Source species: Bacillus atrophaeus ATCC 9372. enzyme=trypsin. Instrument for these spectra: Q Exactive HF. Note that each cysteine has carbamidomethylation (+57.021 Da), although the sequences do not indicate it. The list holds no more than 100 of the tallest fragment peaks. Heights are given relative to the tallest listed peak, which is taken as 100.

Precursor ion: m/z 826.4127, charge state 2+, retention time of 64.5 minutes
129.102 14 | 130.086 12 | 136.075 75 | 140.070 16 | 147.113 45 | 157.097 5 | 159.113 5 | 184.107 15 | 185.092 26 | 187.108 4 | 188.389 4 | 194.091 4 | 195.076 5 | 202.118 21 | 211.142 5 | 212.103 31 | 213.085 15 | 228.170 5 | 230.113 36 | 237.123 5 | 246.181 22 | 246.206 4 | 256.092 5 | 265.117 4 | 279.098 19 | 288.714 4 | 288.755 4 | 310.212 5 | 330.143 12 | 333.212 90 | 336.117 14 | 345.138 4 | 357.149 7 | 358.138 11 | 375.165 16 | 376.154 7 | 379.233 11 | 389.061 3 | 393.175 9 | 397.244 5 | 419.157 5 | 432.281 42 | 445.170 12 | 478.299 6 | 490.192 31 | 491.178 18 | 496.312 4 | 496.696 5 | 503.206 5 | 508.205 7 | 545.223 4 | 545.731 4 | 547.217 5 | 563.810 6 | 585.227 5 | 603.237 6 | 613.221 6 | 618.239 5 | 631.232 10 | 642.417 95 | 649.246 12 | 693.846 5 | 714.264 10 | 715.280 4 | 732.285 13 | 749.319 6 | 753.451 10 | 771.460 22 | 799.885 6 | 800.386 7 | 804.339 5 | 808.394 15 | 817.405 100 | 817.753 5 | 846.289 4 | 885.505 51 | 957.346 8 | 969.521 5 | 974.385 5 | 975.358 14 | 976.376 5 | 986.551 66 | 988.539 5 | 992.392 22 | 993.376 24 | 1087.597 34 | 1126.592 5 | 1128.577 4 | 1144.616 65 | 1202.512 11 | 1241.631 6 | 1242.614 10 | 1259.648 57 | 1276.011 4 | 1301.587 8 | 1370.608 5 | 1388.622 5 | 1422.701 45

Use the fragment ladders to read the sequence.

The neutral mass is 1650.811 Da for the 2+ precursor at m/z 826.4127.

y-ion series, C-terminus onward, starting at 19.018 (water plus a proton):
y1 147.113: +128.095 = K
y2 246.181: +99.068 = V
y3 333.212: +87.031 = S
y4 432.281: +99.069 = V
y6 642.417: +210.136 = tentatively L/I + P, order unknown
y7 771.460: +129.043 = E
y8 885.505: +114.045 = N
y9 986.551: +101.046 = T
y10 1087.597: +101.046 = T
y11 1144.616: +57.019 = G
y12 1259.648: +115.032 = D
y13 1422.701: +163.053 = Y
Beyond the last y ion, up to the whole peptide (MH+): 229.12 = tentatively Q + T, order unknown

In the b series, reading runs from the N-terminus and begins at a proton (1.007):
b2 230.113: +229.106 = tentatively Q + T, order unknown
b3 393.175: +163.062 = Y
b4 508.205: +115.030 = D

Sequence with mass gaps: [229.106]YDGTTNE[210.136]VSVK.

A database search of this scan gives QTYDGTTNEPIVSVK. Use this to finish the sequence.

QT accounts for the 229.106 gap (calc. 229.106).
PI accounts for the 210.136 gap (calc. 210.137).
Peptide mass: 1650.810 Da (calculated).

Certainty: 0.99
Peak annotations: 147.113 y_1 +K, 246.181 y_2 +V, 333.212 y_3 +S, 432.281 y_4 +V, 642.417 y_6 +PI, 771.460 y_7 +E, 885.505 y_8 +N, 986.551 y_9 +T, 1087.597 y_10 +T, 1144.616 y_11 +G, 1259.648 y_12 +D, 1422.701 y_13 +Y, 230.113 b_2 +QT, 393.175 b_3 +Y, 508.205 b_4 +D, 129.102 y_1-H2O, 130.086 y_1-NH3, 228.170 y_2-H2O, 753.451 y_7-H2O, 969.521 y_9-NH3, 563.810 y_11-H2O²⁺, 1241.631 y_12-H2O, 1242.614 y_12-NH3, 212.103 b_2-H2O, 213.085 b_2-NH3, 375.165 b_3-H2O, 490.192 b_4-H2O, 491.178 b_4-NH3, 547.217 b_5-H2O, 649.246 b_6-NH3, 992.392 b_9-H2O, 993.376 b_9-NH3, 1388.622 b_13-H2O, 202.118 a_2, 817.405 prec-H2O²⁺, 159.113 VS-CO internal, 187.108 VS internal, 211.142 PI internal, 237.123 TY-CO internal, 265.117 TY internal, 279.098 YD internal, 310.212 PIV internal, 336.117 YDG internal, 345.138 TNE internal, 397.244 PIVS internal, 496.312 PIVSV internal, 136.075 imm. Y